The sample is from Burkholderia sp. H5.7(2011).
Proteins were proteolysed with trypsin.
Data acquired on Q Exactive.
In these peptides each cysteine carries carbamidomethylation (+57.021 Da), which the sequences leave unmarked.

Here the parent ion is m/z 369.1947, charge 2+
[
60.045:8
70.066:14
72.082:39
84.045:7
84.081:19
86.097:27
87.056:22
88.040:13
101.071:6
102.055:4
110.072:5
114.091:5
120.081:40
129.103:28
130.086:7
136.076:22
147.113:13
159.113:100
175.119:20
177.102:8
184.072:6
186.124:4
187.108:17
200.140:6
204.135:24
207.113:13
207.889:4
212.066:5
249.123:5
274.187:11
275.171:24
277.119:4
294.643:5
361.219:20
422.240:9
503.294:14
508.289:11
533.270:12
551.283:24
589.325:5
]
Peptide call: SVEFAGK (confidence 0.99)
Modifications: none
Chemical formula: C33H52N8O11
Error: -1.0 ppm
Bond coverage: 5 of 6
Order taken from the database: S1-V2
Peak labels:
[
60.045:8 a1+
70.066:14 unassigned
72.082:39 imm(V)
84.045:7 imm(E-H2O)
84.081:19 imm(K-NH3)
86.097:27 unassigned
87.056:22 unassigned
88.040:13 unassigned
101.071:6 unassigned
102.055:4 imm(E)
110.072:5 unassigned
114.091:5 unassigned
120.081:40 imm(F)
129.103:28 y1-H2O+
130.086:7 y1-NH3+
136.076:22 unassigned
147.113:13 y1+
159.113:100 a2+
175.119:20 unassigned
177.102:8 unassigned
184.072:6 unassigned
186.124:4 y2-H2O+
187.108:17 b2+
200.140:6 unassigned
204.135:24 y2+
207.113:13 unassigned
207.889:4 unassigned
212.066:5 unassigned
249.123:5 EF-CO internal
274.187:11 unassigned
275.171:24 y3+
277.119:4 EF internal
294.643:5 unassigned
361.219:20 unassigned
422.240:9 y4+
503.294:14 unassigned
508.289:11 unassigned
533.270:12 y5-H2O+
551.283:24 y5+
589.325:5 unassigned
]